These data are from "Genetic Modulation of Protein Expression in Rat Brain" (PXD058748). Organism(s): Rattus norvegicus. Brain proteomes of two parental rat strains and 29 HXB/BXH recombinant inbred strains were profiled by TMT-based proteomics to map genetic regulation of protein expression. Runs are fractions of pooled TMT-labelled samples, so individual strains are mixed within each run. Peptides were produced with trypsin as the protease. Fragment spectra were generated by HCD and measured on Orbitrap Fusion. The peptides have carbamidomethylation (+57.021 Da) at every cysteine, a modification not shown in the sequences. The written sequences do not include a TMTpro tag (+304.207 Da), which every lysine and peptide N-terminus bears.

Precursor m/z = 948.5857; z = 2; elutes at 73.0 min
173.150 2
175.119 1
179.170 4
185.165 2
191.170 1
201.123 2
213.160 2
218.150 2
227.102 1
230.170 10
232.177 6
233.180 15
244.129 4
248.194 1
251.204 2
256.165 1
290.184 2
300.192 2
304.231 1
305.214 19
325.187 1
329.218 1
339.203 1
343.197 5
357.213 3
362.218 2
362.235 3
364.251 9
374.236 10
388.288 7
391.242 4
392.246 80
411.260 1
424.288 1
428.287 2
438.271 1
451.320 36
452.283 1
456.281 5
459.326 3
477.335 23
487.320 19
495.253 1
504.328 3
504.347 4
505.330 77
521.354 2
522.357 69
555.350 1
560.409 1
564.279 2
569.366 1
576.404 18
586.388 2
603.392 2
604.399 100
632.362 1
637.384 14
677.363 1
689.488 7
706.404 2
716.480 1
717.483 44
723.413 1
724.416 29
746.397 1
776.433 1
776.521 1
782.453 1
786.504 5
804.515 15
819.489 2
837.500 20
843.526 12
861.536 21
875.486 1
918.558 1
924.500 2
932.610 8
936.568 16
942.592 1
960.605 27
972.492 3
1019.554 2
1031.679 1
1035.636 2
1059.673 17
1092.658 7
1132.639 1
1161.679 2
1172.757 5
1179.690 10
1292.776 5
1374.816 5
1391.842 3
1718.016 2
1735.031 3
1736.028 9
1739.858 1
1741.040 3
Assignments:
604.399: b3
392.246: b1
505.330: b2
522.357: y2
717.483: b4
451.320: y1
724.416: y4
960.605: b7
477.335: a2
861.536: b6
837.500: y5
487.320: b2-H2O
305.214: tag ion
576.404: a3
1059.673: b8
936.568: y6
804.515: b5
637.384: y3
843.526: b6-H2O
1179.690: y9
364.251: a1
932.610: a7
1092.658: y8
689.488: a4
1172.757: b9
786.504: b5-H2O
1374.816: b11
1292.776: y10
343.197: int(SGVV)
504.347: y2-H2O
244.129: int(SGV)
1391.842: y11
357.213: int(VISG)
586.388: b3-H2O
185.165: int(IV-CO)
1035.636: y7
201.123: int(IS)
1161.679: y9-H2O
706.404: y4-H2O
213.160: int(IV)
300.192: int(VIS)
819.489: y5-H2O
1031.679: a8
918.558: y6-H2O
942.592: b7-H2O
256.165: int(GVV)
776.521: a5
First choice: SIVISGVVLSDAK
Probability correct: 99%
Calculated mass: 1895.1589 Da | Mass error: -1.1 ppm | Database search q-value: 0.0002 | Measured neutral mass: 1895.157 Da | Residues whose order the peaks leave open: none